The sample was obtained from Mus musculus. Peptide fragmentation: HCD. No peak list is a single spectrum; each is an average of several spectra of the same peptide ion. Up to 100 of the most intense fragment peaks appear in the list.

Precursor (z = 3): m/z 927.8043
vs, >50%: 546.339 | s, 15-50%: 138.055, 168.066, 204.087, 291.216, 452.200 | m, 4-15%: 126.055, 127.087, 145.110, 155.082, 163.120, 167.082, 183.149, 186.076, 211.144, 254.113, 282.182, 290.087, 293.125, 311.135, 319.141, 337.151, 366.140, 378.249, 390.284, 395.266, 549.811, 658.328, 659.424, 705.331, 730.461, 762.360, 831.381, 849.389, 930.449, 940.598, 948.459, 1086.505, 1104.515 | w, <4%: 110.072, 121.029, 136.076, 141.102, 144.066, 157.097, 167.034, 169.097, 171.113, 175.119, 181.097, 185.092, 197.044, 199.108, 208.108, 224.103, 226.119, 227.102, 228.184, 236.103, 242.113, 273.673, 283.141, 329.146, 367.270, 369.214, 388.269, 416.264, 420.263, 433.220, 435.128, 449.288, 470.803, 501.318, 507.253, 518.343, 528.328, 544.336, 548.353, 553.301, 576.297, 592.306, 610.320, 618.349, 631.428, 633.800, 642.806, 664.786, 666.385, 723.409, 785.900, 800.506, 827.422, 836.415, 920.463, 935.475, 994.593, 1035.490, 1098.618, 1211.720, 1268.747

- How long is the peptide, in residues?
  It contains 25 residues.

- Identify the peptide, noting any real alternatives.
  [+144.1021]-LSAC[+57.0215]EGSVSS[+79.9663]PTLGPSSPLAIPASK[+144.1021] [90%]

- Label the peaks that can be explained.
  546.34	y4
291.22	y1
940.60	y8
930.45	b8-H2O
282.18	internal PLA
378.25	y2
659.42	y5
948.46	b8
849.39	b7
831.38	b7-H2O
211.14	internal PL
730.46	y6
183.15	internal PL-CO
145.11	whole tag
155.08	internal GP
395.27	internal PLAI
1104.52	b10-H3PO4
167.08	internal PS-H2O
762.36	b6
127.09	internal GP-CO
181.10	internal PT-H2O
242.11	internal GPS
369.21	internal PTLG
449.29	y3
576.30	b4
185.09	internal PS
169.10	internal PA
416.26	b3
224.10	internal GPS-H2O
388.27	a3
1035.49	b9
199.11	internal PT
528.33	y4-H2O
157.10	internal PS-CO
1268.75	y12
273.67	y4++
553.30	internal PTLGPS
1211.72	y11
920.46	a8
470.80	y8++
171.11	internal LG
141.10	internal PA-CO
329.15	internal GPSS

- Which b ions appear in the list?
  b3, b4, b6, b7, b8 and b9.

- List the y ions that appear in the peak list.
  y1, y2, y3, y4, y5, y6, y8, y11 and y12.

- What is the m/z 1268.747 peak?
  m/z 1268.747 is labelled y12, which refers to the last 12 residues (GPSSPLAIPASK), charge 1+.

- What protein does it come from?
  TBC1 domain family member 2B (Tbc1d2b, Q3U0J8), residues 459 to 483.